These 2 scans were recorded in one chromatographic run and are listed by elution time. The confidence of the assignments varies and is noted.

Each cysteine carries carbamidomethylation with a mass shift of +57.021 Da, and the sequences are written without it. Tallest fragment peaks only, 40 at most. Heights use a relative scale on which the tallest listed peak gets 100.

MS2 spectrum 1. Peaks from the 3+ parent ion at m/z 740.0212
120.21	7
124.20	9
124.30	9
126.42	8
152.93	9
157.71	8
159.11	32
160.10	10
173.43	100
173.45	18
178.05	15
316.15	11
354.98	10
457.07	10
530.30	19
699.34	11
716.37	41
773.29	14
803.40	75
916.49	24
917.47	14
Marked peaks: 159.11 [a2+], 316.15 [b3+], 530.30 [y4+], 699.34 [y6-NH3+], 716.37 [y6+], 773.29 [int(PMENWN[Deamidated])], 803.40 [y7+], 916.49 [y8+]
Peptide matches: {"SVETPMENWN[Deamidated]LLSGEQQVR": "low", "SVETPMEN[Deamidated]WNLLSGEQQVR": "low"}

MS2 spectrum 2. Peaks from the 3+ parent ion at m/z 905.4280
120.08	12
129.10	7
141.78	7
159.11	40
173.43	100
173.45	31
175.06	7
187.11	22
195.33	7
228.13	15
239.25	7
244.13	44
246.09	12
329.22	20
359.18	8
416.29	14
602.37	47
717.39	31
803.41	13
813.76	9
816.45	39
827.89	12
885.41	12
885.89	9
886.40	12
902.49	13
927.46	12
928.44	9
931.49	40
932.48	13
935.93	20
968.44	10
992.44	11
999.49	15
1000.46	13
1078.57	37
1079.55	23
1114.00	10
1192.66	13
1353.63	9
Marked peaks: 120.08 [F immonium], 129.10 [y1-H2O+], 159.11 [a2+], 187.11 [b2+], 228.13 [int(NL)], 244.13 [b3+], 246.09 [int(MN)], 359.18 [int(LMN)], 416.29 [y3+], 602.37 [y5+], 717.39 [y6+], 816.45 [y7+], 827.89 [y14++], 885.41 [y15++], 927.46 [b9-H2O+], 928.44 [b9-NH3+], 931.49 [y8+], 935.93 [y16++], 1000.46 [y17++], 1078.57 [y9+], 1114.00 [y19++]
Peptide matches: {"SVGLMNLETN[Deamidated]NSDM[Oxidation]LFDVDGELRK": "high", "SVGLMNLETNN[Deamidated]SDM[Oxidation]LFDVDGELRK": "very low"}
Same sequence; the site is what is uncertain.
Modifications: deamidation on N10 and oxidation on M14
Formula: C113H184N30O43S2
Bonds covered: 13 of 23
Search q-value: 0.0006

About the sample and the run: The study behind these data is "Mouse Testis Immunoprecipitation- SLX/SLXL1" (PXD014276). Taxonomy: Mus musculus. Testis lysate IP with SLX/SLXL1 antibody on protein A Dynabeads, on-bead trypsin digestion, C18 desalting, nano LC (C18 50 cm, 180 min gradient), Orbitrap Fusion, data-dependent CID. Sample conditions: material: testis lysate; treatment: SLX/SLXL1 antibody immunoprecipitation. Digestion protease: trypsin. These are HCD spectra.